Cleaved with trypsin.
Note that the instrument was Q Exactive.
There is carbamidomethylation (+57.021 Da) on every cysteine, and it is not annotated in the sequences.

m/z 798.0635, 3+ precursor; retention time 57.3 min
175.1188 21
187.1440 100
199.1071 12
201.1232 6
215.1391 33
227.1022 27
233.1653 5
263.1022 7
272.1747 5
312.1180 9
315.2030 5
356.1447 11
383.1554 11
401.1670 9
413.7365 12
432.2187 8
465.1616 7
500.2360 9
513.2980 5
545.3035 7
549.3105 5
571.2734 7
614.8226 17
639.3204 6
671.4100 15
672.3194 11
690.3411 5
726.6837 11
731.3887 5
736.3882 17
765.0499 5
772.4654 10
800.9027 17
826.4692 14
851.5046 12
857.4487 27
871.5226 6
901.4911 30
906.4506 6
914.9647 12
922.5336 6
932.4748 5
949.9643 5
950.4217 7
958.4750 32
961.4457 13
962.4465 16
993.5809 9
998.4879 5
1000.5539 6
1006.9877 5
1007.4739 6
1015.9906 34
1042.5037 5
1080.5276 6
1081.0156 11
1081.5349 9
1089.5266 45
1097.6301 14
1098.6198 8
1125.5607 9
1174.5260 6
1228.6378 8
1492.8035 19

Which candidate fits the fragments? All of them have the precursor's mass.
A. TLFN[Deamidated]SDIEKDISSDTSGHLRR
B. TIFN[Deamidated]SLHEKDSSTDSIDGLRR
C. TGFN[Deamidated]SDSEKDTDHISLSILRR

TLFN[Deamidated]SDIEKDISSDTSGHLRR, listed as A.

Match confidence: 0.99
Identified fragments: y1 175.1188, a2 187.1440, internal IS 201.1232, b2 215.1391, internal FN[Deamidated] 263.1022, y7^2 413.7365, internal FN[Deamidated]SD 465.1616, y11^2 614.8226, b11^2 639.3204, y19^3 726.6837, y13^2 736.3882, y14^2 800.9027, y7 826.4692, y15^2 857.4487, y16-NH3^2 906.4506, y16^2 914.9647, y17-NH3^2 949.9643, y17^2 958.4750, y18-H2O^2 1006.9877, y18-NH3^2 1007.4739, y18^2 1015.9906, y19-H2O^2 1080.5276, y19-NH3^2 1081.0156, y19^2 1089.5266, y11 1228.6378